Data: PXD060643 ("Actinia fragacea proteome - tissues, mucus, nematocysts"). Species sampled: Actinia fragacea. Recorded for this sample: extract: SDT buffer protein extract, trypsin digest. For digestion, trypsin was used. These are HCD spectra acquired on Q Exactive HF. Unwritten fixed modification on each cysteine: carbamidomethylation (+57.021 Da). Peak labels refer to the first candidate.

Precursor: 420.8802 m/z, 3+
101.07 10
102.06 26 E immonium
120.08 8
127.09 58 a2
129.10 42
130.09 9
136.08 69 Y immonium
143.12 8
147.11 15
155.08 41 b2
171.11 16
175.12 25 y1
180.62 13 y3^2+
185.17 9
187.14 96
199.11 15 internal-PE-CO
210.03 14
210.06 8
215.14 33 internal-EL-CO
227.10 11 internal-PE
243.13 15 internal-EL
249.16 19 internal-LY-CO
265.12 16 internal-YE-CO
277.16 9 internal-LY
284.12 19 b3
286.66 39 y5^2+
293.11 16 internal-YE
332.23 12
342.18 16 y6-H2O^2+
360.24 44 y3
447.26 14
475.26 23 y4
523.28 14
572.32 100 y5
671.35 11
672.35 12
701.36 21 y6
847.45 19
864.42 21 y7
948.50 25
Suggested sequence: GPELYEPDGKR (almost certain)
Mods: none | Calculated monoisotopic mass: 1259.6146 Da | Precursor error: +3.3 ppm | Intensity explained: 66% | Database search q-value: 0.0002 | Source protein: Amine oxidase (LOC116308551, A0A6P8J5B0) | Residues: 349-359 | Residues whose order the peaks leave open: G1-P2, G9-K10